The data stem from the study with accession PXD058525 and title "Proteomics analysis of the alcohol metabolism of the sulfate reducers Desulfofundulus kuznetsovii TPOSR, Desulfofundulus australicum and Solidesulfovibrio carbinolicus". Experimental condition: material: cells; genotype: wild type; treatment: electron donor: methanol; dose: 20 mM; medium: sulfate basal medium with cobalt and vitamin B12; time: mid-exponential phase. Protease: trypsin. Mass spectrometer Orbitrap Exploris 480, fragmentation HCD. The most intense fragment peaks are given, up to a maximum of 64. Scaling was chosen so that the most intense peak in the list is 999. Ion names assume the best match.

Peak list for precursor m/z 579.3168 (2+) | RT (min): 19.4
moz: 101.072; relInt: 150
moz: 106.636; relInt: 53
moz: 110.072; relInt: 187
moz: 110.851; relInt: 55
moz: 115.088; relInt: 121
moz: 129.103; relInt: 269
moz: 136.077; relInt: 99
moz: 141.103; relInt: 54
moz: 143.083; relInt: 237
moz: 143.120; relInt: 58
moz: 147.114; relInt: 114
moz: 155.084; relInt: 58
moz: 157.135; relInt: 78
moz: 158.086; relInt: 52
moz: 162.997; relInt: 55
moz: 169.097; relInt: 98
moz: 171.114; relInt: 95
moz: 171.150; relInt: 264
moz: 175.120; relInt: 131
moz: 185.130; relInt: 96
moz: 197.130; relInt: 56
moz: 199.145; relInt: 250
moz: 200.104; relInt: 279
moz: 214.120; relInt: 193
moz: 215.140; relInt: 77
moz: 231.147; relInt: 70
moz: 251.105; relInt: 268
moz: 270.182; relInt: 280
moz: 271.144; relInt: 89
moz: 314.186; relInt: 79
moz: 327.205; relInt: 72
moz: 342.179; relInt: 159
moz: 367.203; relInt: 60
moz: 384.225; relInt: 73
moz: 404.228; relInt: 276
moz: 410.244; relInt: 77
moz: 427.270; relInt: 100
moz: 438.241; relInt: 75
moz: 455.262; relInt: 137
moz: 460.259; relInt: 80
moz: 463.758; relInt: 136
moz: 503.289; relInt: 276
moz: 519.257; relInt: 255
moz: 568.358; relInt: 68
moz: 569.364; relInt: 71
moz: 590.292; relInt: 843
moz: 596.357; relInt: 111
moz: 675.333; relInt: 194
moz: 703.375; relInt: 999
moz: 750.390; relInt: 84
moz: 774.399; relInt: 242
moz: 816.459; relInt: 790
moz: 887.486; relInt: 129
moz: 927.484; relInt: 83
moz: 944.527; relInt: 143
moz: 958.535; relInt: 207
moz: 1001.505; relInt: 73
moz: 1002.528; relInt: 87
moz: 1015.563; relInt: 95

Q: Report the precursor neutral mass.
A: From (m/z − 1.00728) × 2 we get 1156.619 Da.

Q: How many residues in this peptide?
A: Its length is 12 residues.

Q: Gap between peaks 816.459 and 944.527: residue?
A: The gap comes to 128.068. The residue that fits is glutamine (Q), residue mass 128.059.

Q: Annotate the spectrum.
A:
175.120: y1
404.228: y4
519.257: y5
590.292: y6
703.375: y7
816.459: y8
944.527: y9
1015.563: y10
143.083: b2
214.120: b3
342.179: b4
455.262: b5
568.358: b6
927.484: y9-NH3
463.758: y9-H2O++
438.241: b5-NH3
115.088: a2
314.186: a4
427.270: a5
157.135: int. LA-CO
185.130: int. LA
200.104: int. AQ
271.144: int. AAQ
384.225: int. AAQL
101.072: imm. Q

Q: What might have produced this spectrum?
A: AAAQLLADGTAR [90%]
Probably co-isolated: VVAIVGDPTTGK (2+), giving y1 147.114, b2 199.145, b3 270.182, y5 503.289, y7 675.333, y9 887.486